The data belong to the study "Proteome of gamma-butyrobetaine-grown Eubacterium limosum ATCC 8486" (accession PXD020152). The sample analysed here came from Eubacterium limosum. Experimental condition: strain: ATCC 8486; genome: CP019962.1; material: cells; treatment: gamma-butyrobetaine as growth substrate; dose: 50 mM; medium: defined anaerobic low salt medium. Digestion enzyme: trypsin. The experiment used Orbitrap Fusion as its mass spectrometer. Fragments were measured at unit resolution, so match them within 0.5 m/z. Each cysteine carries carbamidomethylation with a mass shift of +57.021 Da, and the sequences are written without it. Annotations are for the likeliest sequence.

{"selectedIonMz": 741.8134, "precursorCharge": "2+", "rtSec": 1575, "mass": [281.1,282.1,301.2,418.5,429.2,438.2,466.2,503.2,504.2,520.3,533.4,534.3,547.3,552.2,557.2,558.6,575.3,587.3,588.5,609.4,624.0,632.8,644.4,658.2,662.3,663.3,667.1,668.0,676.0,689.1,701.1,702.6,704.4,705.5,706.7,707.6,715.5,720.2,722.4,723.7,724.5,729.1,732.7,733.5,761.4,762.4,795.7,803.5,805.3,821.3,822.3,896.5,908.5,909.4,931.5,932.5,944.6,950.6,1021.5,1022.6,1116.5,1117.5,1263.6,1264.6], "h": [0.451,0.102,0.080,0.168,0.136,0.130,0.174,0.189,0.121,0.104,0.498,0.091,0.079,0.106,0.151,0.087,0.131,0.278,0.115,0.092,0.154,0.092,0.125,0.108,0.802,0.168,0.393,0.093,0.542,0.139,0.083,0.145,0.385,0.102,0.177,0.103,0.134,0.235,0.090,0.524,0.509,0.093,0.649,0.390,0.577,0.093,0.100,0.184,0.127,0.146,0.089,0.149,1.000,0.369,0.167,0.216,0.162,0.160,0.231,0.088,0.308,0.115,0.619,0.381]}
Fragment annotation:
  533.4 y5
  662.3 y6 +E
  761.4 y7 +V
  908.5 y8 +F
  1021.5 y9 +I
  575.3 b5
  722.4 b6 +F
  821.3 b7 +V
  950.6 b8 +E
  557.2 b5-H2O
  704.4 b6-H2O
  803.5 b7-H2O
  932.5 b8-H2O
  547.3 a5
  732.7 p-H2O^2+
  534.3 y5 iso1
  663.3 y6 iso1
  705.5 b6-H2O iso1
  762.4 y7 iso1
  822.3 b7 iso1
  909.4 y8 iso1
  1022.6 y9 iso1
Call: EDGCIFVEN[+0.9840]GEGR
Match probability: 98%
Modified residues: deamidation on N9 | Chemical formula: C60H91N17O25S | Calculated mass: 1481.6093 Da | Matched intensity: 43% | Backbone bonds with an ion: 5 of 12 | Precursor neutral mass: 1481.612 Da